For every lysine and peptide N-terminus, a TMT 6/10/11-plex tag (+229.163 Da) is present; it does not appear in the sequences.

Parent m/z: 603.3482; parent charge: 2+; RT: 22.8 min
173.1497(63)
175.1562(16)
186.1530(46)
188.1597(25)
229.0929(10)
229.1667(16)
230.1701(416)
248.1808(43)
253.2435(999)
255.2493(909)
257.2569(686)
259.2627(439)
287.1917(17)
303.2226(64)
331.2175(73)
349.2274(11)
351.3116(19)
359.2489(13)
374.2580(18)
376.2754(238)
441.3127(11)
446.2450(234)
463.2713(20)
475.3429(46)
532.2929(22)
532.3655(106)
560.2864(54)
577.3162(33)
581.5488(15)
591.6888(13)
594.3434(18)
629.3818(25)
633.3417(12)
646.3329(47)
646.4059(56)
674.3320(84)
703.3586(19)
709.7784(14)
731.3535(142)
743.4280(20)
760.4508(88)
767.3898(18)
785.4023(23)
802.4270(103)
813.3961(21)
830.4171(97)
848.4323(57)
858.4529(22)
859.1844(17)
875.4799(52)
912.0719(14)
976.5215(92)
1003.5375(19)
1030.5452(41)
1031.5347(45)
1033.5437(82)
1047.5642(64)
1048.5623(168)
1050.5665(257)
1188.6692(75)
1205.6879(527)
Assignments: 230.17: tag ion | 303.22: a1 | 331.22: b1 | 359.25: y1-NH3 | 376.28: y1 | 446.25: b2 | 475.34: y2 | 532.29: a3 | 532.37: y3 | 560.29: b3 | 594.34: precursor-H2O^2 | 629.38: y4-NH3 | 646.33: a4 | 646.41: y4 | 674.33: b4 | 703.36: a5 | 731.35: b5 | 743.43: y5-NH3 | 760.45: y5 | 802.43: a6 | 813.40: b6-NH3 | 830.42: b6 | 858.45: y6-NH3 | 875.48: y6 | 1205.69: precursor
Putative peptide: TDNNGVK, probability 0.99
Mods: only the fixed ones; Monoisotopic mass: 1204.6817 Da; Intensity explained: 37%; Cleavages seen: 6 of 6

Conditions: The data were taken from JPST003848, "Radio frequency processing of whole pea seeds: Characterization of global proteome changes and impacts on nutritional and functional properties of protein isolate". Source organism: Lathyrus oleraceus subsp. oleraceus. Yellow pea seeds were treated with radio frequency processing and the protein isolate was analysed by TMT-labelled global proteomics. Runs are fractions of two TMT plexes; the mixed conditions are labelled within each run. The sample: material: seed protein isolate. Enzymatic digestion was performed using trypsin. What were the spectra measured on? Q Exactive.